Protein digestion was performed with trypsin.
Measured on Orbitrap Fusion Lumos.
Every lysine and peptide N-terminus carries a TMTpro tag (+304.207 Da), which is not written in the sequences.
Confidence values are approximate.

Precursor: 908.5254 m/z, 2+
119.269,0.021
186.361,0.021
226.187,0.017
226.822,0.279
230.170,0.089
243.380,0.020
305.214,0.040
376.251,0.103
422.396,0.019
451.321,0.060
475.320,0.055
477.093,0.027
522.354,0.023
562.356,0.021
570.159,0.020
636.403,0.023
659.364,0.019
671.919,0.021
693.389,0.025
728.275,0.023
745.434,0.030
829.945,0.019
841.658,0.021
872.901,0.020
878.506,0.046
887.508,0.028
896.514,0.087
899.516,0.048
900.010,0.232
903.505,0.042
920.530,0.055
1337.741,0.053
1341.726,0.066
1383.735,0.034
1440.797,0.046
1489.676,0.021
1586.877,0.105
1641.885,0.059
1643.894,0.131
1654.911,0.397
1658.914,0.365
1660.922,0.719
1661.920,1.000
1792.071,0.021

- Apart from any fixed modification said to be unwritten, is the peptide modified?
  None to report.

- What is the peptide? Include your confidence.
  1) AVSMARPYNAK	99%

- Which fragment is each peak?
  {"y1": 451.321, "y2": 522.354, "y3": 636.403, "y5": 896.514, "y9": 1341.726, "y10": 1440.797, "b1": 376.251, "b2": 475.320, "b3": 562.356, "b4": 693.389, "b6": 920.530, "b6-NH3": 903.505, "precursor-H2O^2+": 899.516, "precursor-NH3^2+": 900.010, "whole tag": 305.214}